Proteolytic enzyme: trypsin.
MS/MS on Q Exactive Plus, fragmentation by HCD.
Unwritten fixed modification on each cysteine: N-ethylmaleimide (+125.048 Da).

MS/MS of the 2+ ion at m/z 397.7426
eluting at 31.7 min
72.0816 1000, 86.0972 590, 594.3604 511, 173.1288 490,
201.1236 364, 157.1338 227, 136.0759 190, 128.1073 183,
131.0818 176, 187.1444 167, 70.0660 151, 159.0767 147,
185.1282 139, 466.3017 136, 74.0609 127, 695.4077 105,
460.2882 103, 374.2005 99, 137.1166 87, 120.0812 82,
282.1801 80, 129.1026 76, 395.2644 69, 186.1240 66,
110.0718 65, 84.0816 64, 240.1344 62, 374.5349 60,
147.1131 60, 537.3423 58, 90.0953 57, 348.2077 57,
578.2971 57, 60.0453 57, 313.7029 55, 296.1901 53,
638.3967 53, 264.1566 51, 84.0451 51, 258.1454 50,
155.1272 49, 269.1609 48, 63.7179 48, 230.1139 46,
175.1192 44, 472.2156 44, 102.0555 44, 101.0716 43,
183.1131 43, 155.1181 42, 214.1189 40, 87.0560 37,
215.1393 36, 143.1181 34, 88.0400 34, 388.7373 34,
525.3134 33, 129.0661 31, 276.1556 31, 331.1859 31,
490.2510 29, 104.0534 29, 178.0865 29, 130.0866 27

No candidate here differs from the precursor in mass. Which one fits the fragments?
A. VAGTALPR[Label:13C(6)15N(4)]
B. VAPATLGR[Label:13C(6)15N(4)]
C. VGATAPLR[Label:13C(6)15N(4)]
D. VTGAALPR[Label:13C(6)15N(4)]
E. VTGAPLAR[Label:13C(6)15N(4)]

The peptide is VTGAALPR[Label:13C(6)15N(4)] (D). b and y ions with a match: 6 for A, 3 for B, 6 for C, 10 for D and 8 for E.

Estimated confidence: 99%
Annotated peaks:
- 72.0816: immonium V
- 86.0972: immonium L/I
- 594.3604: y6
- 173.1288: a2
- 201.1236: b2
- 131.0818: int. TG-CO
- 70.0660: immonium P
- 159.0767: int. TG
- 185.1282: y1
- 466.3017: y4
- 74.0609: immonium T
- 695.4077: y7
- 282.1801: y2
- 395.2644: y3
- 240.1344: b3-H2O
- 537.3423: y5
- 348.2077: y7++
- 258.1454: b3
- 230.1139: int. TGA
- 101.0716: int. GA-CO
- 183.1131: b2-H2O
- 388.7373: parent-H2O++
- 129.0661: int. GA